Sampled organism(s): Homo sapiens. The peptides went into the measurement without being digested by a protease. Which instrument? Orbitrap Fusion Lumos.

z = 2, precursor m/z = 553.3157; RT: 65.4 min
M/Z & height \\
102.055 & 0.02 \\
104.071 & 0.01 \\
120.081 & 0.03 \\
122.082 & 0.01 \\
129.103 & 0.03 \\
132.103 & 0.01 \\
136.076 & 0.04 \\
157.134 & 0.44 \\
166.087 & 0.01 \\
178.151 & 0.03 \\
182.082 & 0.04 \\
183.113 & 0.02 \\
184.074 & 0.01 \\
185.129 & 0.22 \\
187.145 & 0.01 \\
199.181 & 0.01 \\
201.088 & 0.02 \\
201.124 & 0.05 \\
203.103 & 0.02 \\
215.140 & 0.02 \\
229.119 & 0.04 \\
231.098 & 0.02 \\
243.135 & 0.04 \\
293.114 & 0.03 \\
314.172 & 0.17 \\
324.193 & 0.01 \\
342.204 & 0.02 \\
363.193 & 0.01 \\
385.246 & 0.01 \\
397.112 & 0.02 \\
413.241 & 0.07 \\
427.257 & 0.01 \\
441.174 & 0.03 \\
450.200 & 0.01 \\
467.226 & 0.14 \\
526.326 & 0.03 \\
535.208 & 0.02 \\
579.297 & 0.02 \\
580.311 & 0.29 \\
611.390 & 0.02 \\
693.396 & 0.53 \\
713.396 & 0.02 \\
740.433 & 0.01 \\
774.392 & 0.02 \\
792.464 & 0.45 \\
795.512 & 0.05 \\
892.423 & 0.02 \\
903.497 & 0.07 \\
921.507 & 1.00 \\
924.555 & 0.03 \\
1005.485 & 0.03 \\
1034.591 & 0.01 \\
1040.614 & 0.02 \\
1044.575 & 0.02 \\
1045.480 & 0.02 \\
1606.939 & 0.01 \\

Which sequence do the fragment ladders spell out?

With a charge of 2+, the precursor at m/z 553.3157 amounts to 1104.617 Da as a neutral molecule.

Reading from the C-terminal end, the y series starts at water plus a proton (19.018):
y1 182.082: +163.064 = Y
y3 467.226: +285.144 = maybe E + R, or V + W; order not shown
y4 580.311: +113.085 = L/I
y5 693.396: +113.085 = L/I
y6 792.464: +99.068 = V
y7 921.507: +129.043 = E
y8 1034.591: +113.084 = L/I
Delta (MH+ - last y): 71.03 = A

b ions in order from the N-terminus, measured from a proton (1.007):
b2 185.129: +184.122 = maybe A + L/I; order not shown
b3 314.172: +129.043 = E
b4 413.241: +99.069 = V
b5 526.326: +113.085 = L/I
b7 795.512: +269.186 = maybe L/I + R; order not shown
b8 924.555: +129.043 = E
The whole peptide (MH+ - H2O) lies 163.06 above the last b ion, matching Y

Between the cleavages of b 795.512 and y 467.226, by the precursor mass: 156.11 = R

Match = AIEVLIREY, mass (calc.) = 1104.618 Da. Note that the steps do not separate L from I.

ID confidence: almost certain, 99%
Interpreted peaks: 921.51 = y7 | 693.40 = y5 | 792.46 = y6 | 157.13 = a2 | 580.31 = y4 | 185.13 = b2 | 314.17 = b3 | 467.23 = y3 | 903.50 = y7-H2O | 413.24 = b4 | 795.51 = b7 | 201.12 = internal EV-CO | 182.08 = y1 | 136.08 = immonium Y | 229.12 = internal EV | 243.14 = internal IE | 924.56 = b8 | 293.11 = y2-H2O | 526.33 = b5 | 342.20 = internal IEV | 102.06 = immonium E | 215.14 = internal IE-CO | 324.19 = internal IEV-H2O | 385.25 = a4 | 1034.59 = y8 | 450.20 = y3-NH3